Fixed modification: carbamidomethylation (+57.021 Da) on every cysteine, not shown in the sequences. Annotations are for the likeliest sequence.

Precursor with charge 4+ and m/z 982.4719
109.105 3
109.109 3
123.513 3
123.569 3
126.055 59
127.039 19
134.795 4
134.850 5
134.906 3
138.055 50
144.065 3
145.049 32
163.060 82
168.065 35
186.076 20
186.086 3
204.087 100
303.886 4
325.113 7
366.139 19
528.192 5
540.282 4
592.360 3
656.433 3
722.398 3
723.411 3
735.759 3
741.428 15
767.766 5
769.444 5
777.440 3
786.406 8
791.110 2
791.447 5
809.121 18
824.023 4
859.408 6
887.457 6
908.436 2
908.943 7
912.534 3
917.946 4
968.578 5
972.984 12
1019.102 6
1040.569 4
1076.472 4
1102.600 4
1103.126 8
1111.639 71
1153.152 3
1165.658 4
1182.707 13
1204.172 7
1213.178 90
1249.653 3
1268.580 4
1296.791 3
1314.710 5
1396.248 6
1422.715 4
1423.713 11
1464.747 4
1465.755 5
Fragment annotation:
| m/z | ion |
|---|---|
| 138.055 | HexNAc fragment |
| 144.065 | HexNAc fragment |
| 168.065 | HexNAc-2H2O |
| 186.076 | HexNAc-H2O |
| 186.086 | b2 |
| 204.087 | HexNAc |
| 366.139 | HexHexNAc |
| 528.192 | Hex2HexNAc |
| 656.433 | y6 |
| 741.428 | Y0 3+ |
| 809.121 | Y1 3+ |
| 968.578 | y18 2+ |
| 1019.102 | y19 2+ |
| 1040.569 | b10 |
| 1111.639 | Y0 2+ |
| 1182.707 | y11 |
| 1213.178 | Y1 2+ |
| 1314.710 | Y2 2+ |
Top hit: N[+1702.5813]ATLAEQAKLPATEKPVLLSK picked at isotope +2
Assignment confidence: 90%
Modifications: an N-glycan of composition HexNAc2Hex8 on N1
Formula: C163H278N28O81
Monoisotopic mass: 3923.8495 Da
Bonds covered: 4 of 20
Protein: Hypoxia up-regulated protein 1 (HYOU1, Q9Y4L1)
Residues: 869-889
Protein's organism: Homo sapiens

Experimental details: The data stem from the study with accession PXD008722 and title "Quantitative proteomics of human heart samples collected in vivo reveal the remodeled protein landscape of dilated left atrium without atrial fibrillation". Material from Homo sapiens was analysed. Tissue homogenized, TCA precipitated, reduced/alkylated, Lys-C/trypsin in-solution digest, C18 SepPak desalting, high-pH reversed-phase prefractionation into 12 fractions; nano-LC C18 1 h gradient, Q Exactive HF, positive ESI, data-dependent Top12 HCD. Sample details: material: right atrium biopsy; clinical group: mitral valve regurgitation; fraction: 6. enzyme=trypsin. Fragmentation = HCD.